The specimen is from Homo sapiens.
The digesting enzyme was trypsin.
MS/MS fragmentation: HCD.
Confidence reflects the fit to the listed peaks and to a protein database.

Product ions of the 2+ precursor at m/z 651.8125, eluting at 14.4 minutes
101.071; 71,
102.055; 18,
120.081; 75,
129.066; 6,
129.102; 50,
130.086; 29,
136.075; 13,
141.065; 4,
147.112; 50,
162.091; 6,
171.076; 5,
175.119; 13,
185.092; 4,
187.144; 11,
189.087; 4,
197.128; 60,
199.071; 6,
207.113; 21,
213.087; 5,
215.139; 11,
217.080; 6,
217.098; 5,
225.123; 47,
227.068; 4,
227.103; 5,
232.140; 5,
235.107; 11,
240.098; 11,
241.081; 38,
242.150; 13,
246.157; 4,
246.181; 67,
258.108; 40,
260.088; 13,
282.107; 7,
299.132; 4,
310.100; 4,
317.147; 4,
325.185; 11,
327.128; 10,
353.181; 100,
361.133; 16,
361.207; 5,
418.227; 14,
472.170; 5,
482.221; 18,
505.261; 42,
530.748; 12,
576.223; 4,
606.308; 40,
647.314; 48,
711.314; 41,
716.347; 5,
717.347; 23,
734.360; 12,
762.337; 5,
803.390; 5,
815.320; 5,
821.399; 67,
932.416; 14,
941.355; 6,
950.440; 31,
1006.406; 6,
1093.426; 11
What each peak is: 147.11 is y1 +K, 246.18 is y2 +V, 361.21 is y3 +D, 418.23 is y4 +G, 505.26 is y5 +S, 606.31 is y6 +T, 734.36 is y7 +Q, 821.40 is y8 +S, 950.44 is y9 +E, 225.12 is b2 +[Gln->pyro-Glu]-QL, 353.18 is b3 +Q, 482.22 is b4 +E, 129.10 is y1-H2O, 130.09 is y1-NH3, 803.39 is y8-H2O, 530.75 is y10-H2O 2+, 207.11 is b2-H2O, 197.13 is a2, 325.19 is a3, 171.08 is int. TS-H2O, 189.09 is int. TS, 199.07 is int. ES-H2O, 217.08 is int. ES, 240.10 is int. QE-H2O, 242.15 is int. LQ, 258.11 is int. QE, 260.09 is int. SGD, 299.13 is int. SQT-H2O, 317.15 is int. SQT, 361.13 is int. TSGD, 101.07 is Imm-Q, 102.06 is Imm-E
Best hit: [Gln->pyro-Glu]-QLQESQTSGDVK, very strong
Modifications: cyclisation to pyroglutamate on the N-terminus
Calculated mass: 1301.6099 Da
Matched intensity: 68%
Backbone bonds with an ion: 10 of 11
Protein: Dystonin (DST, Q03001)
Residues: 1535-1546
Residues whose order the peaks leave open: Q1-L2